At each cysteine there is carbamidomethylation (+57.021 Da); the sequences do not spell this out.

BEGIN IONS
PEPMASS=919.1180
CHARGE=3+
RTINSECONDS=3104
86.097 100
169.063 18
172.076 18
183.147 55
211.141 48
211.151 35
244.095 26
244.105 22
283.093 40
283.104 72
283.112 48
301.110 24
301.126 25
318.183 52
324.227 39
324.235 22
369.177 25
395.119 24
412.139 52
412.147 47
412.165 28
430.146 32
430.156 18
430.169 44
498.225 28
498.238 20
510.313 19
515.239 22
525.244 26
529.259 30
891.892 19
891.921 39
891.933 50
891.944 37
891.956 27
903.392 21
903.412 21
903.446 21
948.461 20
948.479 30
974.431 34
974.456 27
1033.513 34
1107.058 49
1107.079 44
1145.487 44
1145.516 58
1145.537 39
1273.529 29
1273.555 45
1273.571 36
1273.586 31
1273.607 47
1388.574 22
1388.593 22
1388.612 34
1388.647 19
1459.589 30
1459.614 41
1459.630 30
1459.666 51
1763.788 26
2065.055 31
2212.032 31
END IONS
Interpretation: EGNEIFGILPLLADGAGNAGGMEHSSAK [strong]
Modified residues: none
Monoisotopic mass: 2754.3283 Da
Mass error: +1.4 ppm
Cleavages seen: 12 of 27
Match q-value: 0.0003
Protein match: Peptidase S8 and S53, subtilisin, kexin, sedolisin (SGL43_05262, A0ABM9H3L1)
Observed mass: 2754.332 Da
Order not fixed by the main ion series: E1-N3, G7-I8, P10-L12, G15-A16, G17-N18, G20-K28
Peak labels: y9 at 903.392, y10 at 974.431, y12 at 1145.487, y14 at 1273.555, y15 at 1388.593, y16 at 1459.630, y19++ at 891.921, y20++ at 948.461, y22++ at 1033.513, y23++ at 1107.058, b3 at 301.110, b4 at 430.156, b2-H2O at 169.063, b3-H2O at 283.104, b4-H2O at 412.147, internal-ILP at 324.227, immonium L/I at 86.097

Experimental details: Sample species: Streptomyces globisporus. Mycelium sonicated in ammonium bicarbonate, TCA/acetone precipitation, reduction, alkylation, trypsin/Lys-C digestion; microflow C18 LC (90 min gradient) on TripleTOF 5600, positive ESI, data-dependent acquisition. The protease here was trypsin. Instrument | TripleTOF 5600.